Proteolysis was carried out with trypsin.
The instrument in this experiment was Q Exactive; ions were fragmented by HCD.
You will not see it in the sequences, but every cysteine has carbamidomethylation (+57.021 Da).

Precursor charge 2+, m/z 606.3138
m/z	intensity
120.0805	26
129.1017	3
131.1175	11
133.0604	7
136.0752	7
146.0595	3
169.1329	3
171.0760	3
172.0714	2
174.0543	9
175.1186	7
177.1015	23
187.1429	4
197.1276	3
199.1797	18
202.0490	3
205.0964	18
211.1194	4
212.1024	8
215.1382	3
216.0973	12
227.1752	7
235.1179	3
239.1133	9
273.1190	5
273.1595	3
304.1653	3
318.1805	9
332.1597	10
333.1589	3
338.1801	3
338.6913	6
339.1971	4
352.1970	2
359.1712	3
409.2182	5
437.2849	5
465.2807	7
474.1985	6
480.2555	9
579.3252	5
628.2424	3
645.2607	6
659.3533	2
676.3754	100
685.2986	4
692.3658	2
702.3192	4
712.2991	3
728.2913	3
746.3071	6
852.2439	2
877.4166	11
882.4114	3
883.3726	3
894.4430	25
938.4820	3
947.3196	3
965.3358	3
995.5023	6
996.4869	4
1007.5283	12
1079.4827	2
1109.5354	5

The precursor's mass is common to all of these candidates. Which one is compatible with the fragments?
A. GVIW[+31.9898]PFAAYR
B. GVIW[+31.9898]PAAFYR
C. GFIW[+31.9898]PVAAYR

The answer is C. A count of matched b and y ions gives 4 for A, 2 for B and 11 for C.

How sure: very likely, 90%
Ion assignments: y6 676.3754 | imm F 120.0805 | y7 894.4430 | a2 177.1015 | b2 205.0964 | y8 1007.5283 | y7-NH3 877.4166 | int. IW[+31.9898] 332.1597 | b3 318.1805 | y4 480.2555 | imm Y 136.0752 | y1 175.1186 | y6^2 338.6913 | y5 579.3252 | y3 409.2182 | y2 338.1801 | int. PV-CO 169.1329 | int. IW[+31.9898]-CO 304.1653 | int. PV 197.1276 | y6-NH3 659.3533